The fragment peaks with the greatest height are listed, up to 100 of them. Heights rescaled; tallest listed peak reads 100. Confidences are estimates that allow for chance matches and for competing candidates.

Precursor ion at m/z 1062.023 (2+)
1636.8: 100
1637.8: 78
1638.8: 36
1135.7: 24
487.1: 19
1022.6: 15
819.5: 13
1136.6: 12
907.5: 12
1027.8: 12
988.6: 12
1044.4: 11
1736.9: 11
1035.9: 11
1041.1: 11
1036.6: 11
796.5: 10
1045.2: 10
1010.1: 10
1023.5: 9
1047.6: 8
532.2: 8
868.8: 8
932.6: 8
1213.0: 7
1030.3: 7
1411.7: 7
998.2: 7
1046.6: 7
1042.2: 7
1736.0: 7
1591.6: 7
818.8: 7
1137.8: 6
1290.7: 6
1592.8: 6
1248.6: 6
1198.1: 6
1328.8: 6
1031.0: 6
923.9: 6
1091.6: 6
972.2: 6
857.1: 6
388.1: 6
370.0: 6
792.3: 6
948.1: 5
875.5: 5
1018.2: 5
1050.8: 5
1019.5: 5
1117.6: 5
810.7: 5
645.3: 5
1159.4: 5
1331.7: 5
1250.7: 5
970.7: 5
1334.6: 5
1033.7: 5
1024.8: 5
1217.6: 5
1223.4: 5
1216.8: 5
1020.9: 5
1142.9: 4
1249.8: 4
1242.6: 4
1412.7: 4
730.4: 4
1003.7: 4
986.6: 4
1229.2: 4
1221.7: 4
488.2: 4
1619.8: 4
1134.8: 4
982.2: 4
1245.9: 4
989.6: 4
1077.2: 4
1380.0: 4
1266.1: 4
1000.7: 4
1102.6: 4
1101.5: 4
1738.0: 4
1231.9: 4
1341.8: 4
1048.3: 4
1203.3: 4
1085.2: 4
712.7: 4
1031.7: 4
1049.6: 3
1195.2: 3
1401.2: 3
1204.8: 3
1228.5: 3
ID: [Carbamidomethyl]-TTQVPQYILDDFIQNDR (prob. 0.70) / something else (prob. 0.30)
Fragment matches: [(532.2, "y4"), (645.3, "y5"), (907.5, "y7"), (1022.6, "y8"), (1135.7, "y9"), (1248.6, "y10"), (1411.7, "y11"), (1636.8, "y13"), (1736.0, "y14"), (388.1, "b3"), (487.1, "b4"), (875.5, "b7"), (988.6, "b8"), (1216.8, "b10"), (1331.7, "b11"), (1117.6, "y9-18"), (1619.8, "y13-17"), (970.7, "b8-18"), (488.2, "b4 iso1"), (989.6, "b8 iso1"), (1023.5, "y8 iso1"), (1136.6, "y9 iso1"), (1412.7, "y11 iso1"), (1637.8, "y13 iso1")]

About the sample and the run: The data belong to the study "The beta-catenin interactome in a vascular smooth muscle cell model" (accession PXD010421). The sample originates from Rattus norvegicus. Conditions of this sample: strain: A10 (ATCC CRL-1476); material: aortic vascular smooth muscle cells; medium: high glucose DMEM with 10% fetal bovine serum; treatment: anti-beta-catenin antibody pull-down; extract: immunoprecipitate eluate. enzyme=trypsin. MS2 spectra: CID, acquired on LTQ Orbitrap Elite. Fragments were measured at unit resolution, so match them within 0.5 m/z.